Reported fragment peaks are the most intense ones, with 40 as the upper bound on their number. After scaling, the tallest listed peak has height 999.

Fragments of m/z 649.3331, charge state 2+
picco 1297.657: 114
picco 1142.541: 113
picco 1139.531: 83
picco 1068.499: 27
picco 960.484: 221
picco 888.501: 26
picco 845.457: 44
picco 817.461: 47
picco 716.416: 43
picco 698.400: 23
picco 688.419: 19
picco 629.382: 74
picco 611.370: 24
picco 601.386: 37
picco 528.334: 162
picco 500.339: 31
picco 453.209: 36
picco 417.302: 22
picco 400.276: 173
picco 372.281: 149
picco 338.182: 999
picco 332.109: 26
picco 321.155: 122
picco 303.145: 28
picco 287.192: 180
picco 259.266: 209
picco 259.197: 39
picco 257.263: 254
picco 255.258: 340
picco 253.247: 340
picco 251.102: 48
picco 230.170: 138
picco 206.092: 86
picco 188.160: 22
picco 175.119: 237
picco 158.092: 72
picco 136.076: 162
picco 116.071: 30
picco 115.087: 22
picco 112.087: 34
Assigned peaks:
y1	175.119
y2	338.182
y3	453.209
b1	287.192
b2	400.276
b3	528.334
b4	629.382
b5	716.416
b6	845.457
b7	960.484
y1-NH3	158.092
y2-NH3	321.155
b4-H2O	611.370
b5-H2O	698.400
a1	259.197
a2	372.281
a3	500.339
a4	601.386
a5	688.419
a6	817.461
precursor	1297.657
int. SED	332.109
imm R-NH3	112.087
imm Y	136.076
intact tag	230.170
Leading candidate: (+229.16)-GIQTSEDYR
Probability correct: 99%
Modified residues: a TMT 6/10/11-plex tag on the N-terminus
Formula: C52[13C]4H89N14[15N]O20
Calculated mass: 1296.6513 Da
Precursor error: +0.3 ppm
Matched intensity: 66%
Protein: Calreticulin (KIW84_064128, A0A9D4WAS3)
Protein positions: 70-78
Organism: Pisum sativum
Stretches of unproven order: none

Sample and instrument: This sample is of Lathyrus oleraceus subsp. oleraceus origin. Enzymatic digestion was performed using trypsin. The instrument used was Q Exactive.